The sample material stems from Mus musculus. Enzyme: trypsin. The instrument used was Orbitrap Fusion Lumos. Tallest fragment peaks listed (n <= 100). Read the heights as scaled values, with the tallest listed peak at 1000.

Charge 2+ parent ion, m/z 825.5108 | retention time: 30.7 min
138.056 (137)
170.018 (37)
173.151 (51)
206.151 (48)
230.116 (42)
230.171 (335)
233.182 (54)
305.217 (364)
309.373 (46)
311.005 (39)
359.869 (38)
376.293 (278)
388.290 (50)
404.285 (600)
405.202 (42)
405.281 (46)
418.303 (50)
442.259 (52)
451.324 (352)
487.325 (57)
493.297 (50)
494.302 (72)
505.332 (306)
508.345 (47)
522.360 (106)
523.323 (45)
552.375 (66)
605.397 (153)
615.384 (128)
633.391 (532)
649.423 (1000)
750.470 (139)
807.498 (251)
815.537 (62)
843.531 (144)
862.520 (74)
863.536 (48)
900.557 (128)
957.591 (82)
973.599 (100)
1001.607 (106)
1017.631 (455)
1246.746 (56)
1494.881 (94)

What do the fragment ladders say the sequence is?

A neutral mass of 1649.007 Da follows from the precursor at m/z 825.5108 with charge 2+.

y ladder, starting at 19.018 for water plus a proton, read from the C-terminus:
y1 451.324: +432.306 = K(+304.21)
y2 552.375: +101.051 = T
y3 649.423: +97.048 = P
y4 750.470: +101.047 = T
y5 807.498: +57.028 = G
y7 1017.631: +210.133 = possibly L/I + P
y9 1246.746: +229.115 = possibly Q + T
From the end of the y ladder to the whole peptide (MH+): 403.27 = V with the terminal +304.21

b series from the N-terminal end, starting value H+ (1.007):
b1 404.285: +403.278 = V with the terminal +304.21
b2 505.332: +101.047 = T
b3 633.391: +128.059 = Q
b5 843.531: +210.140 = possibly L/I + P
b6 900.557: +57.026 = G
b7 1001.607: +101.050 = T
Subtract the last b ion from the whole peptide (MH+, less water): 630.40 = residues not identified by this step

That gives [TMTpro]-VTQ{210.140}GTPTK[TMTpro]; these steps do not settle the rest.

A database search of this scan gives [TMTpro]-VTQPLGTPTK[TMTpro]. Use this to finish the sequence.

PL weighs 210.137, for the gap of 210.140.
The whole peptide comes to 1649.001 Da, against 1649.007 measured.

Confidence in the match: 0.99
Assignments:
internal TQ: 230.116
whole tag: 305.217
a1+: 376.293
b1+: 404.285
y1+: 451.324
b2-H2O+: 487.325
b2+: 505.332
y2+: 552.375
a3+: 605.397
b3-H2O+: 615.384
b3+: 633.391
y3+: 649.423
y4+: 750.470
y5+: 807.498
a5+: 815.537
b5+: 843.531
b6+: 900.557
b7+: 1001.607
y7+: 1017.631
y9+: 1246.746